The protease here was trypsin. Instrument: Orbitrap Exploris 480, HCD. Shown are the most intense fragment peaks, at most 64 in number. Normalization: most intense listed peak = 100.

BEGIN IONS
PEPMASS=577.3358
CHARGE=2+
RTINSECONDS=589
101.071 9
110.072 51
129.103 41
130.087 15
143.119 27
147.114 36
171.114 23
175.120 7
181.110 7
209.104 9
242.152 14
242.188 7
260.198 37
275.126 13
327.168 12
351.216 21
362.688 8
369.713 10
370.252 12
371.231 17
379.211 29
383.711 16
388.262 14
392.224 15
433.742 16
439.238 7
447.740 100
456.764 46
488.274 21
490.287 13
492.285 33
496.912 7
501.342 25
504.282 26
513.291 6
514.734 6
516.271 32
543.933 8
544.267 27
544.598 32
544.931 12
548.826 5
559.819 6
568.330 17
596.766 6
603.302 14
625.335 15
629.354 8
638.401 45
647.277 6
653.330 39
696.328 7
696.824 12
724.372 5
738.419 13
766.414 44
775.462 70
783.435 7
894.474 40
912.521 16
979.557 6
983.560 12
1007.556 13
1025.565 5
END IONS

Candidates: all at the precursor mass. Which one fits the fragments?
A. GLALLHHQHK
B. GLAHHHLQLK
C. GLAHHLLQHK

Best fit: B

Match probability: 99%
Fragment ions: 101.071 = immonium Q, 110.072 = immonium H, 129.103 = y1-H2O, 130.087 = y1-NH3, 143.119 = a2, 147.114 = y1, 171.114 = b2, 181.110 = internal AH-CO, 209.104 = internal AH, 242.152 = b3, 242.188 = y2-H2O, 260.198 = y2, 275.126 = internal HH, 327.168 = b6^2, 351.216 = a4, 371.231 = y3-NH3, 379.211 = b4, 383.711 = b7^2, 388.262 = y3, 447.740 = b8^2, 456.764 = y7^2, 488.274 = a5, 492.285 = y8^2, 501.342 = y4, 504.282 = b9^2, 516.271 = b5, 548.826 = y9^2, 568.330 = precursor-H2O^2, 625.335 = a6, 638.401 = y5, 653.330 = b6, 738.419 = a7, 766.414 = b7, 775.462 = y6, 894.474 = b8, 912.521 = y7, 979.557 = a9, 983.560 = y8, 1007.556 = b9